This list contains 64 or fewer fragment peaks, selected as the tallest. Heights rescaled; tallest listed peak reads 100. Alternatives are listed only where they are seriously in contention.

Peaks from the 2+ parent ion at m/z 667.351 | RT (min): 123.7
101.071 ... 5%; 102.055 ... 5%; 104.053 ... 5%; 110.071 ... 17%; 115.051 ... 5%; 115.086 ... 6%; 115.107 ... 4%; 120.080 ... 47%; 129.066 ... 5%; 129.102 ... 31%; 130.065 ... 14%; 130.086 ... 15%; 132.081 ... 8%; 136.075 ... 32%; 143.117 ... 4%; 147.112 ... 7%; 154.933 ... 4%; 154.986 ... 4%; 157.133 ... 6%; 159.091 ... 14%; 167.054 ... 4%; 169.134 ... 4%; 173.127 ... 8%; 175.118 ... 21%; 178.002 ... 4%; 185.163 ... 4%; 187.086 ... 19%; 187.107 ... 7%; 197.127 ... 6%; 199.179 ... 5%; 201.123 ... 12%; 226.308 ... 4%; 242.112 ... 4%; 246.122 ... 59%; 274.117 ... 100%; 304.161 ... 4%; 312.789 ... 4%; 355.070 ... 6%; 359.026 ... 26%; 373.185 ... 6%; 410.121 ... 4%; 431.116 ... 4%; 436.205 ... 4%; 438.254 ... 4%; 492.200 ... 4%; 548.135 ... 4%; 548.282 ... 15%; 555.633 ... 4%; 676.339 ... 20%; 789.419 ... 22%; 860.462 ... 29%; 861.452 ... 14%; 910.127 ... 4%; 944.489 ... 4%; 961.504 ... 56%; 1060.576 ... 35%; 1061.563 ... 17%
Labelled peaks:
mz,ion
175.118,y1 +R
304.161,y2 +E
548.282,y4 +LM
676.339,y5 +Q
789.419,y6 +L
860.462,y7 +A
961.504,y8 +T
1060.576,y9 +V
274.117,b2 +SW
373.185,b3 +V
944.489,y8-NH3
246.122,a2
173.127,int. VT-CO
201.123,int. VT
101.071,Imm-Q
102.055,Imm-E
104.053,Imm-M
159.091,Imm-W
Assignment: SWVTALQLMER 99%
PTMs: none | Protein's organism: Homo sapiens | Observed mass: 1332.687 Da

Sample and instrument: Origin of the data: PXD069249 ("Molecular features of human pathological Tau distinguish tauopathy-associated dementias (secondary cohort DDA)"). Sample origin: Homo sapiens. Sample conditions: material: brain tissue, Brodmann area 39; extract: sarkosyl-insoluble fraction; clinical group: corticobasal degeneration. Proteins were digested with trypsin. Spectra were acquired by HCD fragmentation; the instrument was Q Exactive HF.